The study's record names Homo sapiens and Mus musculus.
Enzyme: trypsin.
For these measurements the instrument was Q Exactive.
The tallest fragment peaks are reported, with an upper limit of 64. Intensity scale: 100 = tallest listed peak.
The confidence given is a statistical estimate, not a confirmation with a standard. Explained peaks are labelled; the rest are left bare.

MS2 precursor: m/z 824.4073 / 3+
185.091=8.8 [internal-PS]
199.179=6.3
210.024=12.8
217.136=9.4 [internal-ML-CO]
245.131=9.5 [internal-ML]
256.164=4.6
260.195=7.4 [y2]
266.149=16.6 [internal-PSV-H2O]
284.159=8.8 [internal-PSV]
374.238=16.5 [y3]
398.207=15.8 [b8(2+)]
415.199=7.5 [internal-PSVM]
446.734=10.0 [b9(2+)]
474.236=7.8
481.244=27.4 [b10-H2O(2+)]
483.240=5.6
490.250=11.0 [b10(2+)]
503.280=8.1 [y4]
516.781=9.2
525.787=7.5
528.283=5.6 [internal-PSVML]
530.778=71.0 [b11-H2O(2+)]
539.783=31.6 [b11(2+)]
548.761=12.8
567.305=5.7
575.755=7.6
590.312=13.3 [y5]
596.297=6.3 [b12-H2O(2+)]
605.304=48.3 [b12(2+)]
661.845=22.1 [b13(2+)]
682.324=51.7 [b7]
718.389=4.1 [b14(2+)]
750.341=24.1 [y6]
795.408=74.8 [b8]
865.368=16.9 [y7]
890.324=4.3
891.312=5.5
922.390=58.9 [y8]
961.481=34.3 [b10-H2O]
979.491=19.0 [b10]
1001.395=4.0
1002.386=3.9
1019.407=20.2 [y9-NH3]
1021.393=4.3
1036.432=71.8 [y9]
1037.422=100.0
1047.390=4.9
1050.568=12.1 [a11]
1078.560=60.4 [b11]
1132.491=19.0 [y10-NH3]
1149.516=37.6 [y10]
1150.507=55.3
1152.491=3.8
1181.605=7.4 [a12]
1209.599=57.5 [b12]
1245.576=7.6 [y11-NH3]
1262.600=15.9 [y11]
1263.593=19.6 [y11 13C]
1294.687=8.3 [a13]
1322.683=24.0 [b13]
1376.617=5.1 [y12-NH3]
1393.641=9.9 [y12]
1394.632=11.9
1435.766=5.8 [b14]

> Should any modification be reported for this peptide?
Reportable modification: yes; carbamidomethylation on C18.

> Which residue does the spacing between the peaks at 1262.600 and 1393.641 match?
Observed difference: 131.041. Matching residue: methionine (M). Residue mass: 131.040.

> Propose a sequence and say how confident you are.
GRPNAADLPSVMLLNGDC(cam)SENLK (0.99)

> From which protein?
Clustered mitochondria protein homolog (Cluh, A0A0R4J140, Mus musculus), residues 28 to 50.